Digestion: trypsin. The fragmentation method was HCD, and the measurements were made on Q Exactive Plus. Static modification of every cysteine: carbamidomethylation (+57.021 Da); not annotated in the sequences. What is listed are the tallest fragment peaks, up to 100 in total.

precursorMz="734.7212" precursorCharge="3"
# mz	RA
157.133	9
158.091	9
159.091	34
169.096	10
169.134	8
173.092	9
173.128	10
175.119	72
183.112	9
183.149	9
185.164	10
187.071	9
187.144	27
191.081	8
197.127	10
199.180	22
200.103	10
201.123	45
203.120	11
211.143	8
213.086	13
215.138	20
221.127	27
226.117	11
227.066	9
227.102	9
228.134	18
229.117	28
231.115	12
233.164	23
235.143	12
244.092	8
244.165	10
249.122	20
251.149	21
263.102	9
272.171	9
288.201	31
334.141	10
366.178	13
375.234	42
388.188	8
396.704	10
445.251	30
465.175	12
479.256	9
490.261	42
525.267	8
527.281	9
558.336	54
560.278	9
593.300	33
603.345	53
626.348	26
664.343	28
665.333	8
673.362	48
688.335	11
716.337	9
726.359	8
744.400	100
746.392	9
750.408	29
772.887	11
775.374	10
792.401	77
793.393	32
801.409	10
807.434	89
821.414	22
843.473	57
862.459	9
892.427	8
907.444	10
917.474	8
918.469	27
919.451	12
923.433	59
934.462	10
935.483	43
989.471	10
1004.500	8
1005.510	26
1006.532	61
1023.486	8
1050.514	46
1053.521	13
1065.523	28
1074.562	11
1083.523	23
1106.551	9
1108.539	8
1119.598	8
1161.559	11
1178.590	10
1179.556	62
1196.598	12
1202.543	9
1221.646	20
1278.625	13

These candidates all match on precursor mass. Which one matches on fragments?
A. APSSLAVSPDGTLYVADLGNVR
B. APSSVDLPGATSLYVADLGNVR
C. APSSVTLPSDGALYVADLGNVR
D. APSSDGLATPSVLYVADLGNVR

Answer: A
Matches (b and y ions) = 13 for A, 11 for B, 11 for C and 11 for D.

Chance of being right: 0.99
Fragment ions:
175.12 y1
445.25 y4
558.34 y5
673.36 y6
744.40 y7
843.47 y8
1006.53 y9
1119.60 y10
169.10 b2
527.28 b6
626.35 b7
1083.52 b12
1196.60 b13
158.09 y1-NH3
688.34 y13-NH3²⁺
907.44 b10-H2O
1065.52 b12-H2O
1178.59 b13-H2O
228.13 a3